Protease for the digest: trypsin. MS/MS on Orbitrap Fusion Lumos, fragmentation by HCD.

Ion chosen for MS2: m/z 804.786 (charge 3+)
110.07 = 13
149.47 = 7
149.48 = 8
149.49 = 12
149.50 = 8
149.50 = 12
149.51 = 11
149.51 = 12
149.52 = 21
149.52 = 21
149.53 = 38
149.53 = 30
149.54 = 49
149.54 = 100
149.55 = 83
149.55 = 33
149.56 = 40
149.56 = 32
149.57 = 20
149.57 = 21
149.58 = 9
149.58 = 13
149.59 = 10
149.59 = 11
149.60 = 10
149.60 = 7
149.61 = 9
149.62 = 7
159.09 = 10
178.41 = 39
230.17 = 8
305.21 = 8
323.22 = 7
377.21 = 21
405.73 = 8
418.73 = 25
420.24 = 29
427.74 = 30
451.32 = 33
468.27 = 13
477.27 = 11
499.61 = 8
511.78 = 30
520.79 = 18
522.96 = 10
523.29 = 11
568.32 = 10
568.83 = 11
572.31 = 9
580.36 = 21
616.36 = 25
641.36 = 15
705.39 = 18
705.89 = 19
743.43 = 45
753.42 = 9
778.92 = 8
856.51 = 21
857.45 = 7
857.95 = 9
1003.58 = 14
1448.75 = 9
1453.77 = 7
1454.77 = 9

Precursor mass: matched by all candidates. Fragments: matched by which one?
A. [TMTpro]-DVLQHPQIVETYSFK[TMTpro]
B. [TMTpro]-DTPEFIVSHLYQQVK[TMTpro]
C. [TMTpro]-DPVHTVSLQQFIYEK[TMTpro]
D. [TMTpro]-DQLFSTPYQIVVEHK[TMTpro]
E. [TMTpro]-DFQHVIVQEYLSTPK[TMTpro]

C, [TMTpro]-DPVHTVSLQQFIYEK[TMTpro]. A count of matched b and y ions gives 2 for A, 2 for B, 15 for C, 2 for D and 2 for E.

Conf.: 99%
Marked peaks:
110.07  H immonium
305.21  whole tag
377.21  b4++
418.73  b5-H2O++
420.24  b1+
427.74  b5++
451.32  y1+
468.27  b6-H2O++
477.27  b6++
511.78  b7-H2O++
520.79  b7++
568.32  b8-H2O++
568.83  b8-H2O++ 13C
580.36  y2+
616.36  b3+
641.36  b9++
705.39  b10++
705.89  b10++ 13C
743.43  y3+
753.42  b4+
778.92  b11++
856.51  y4+
1003.58  y5+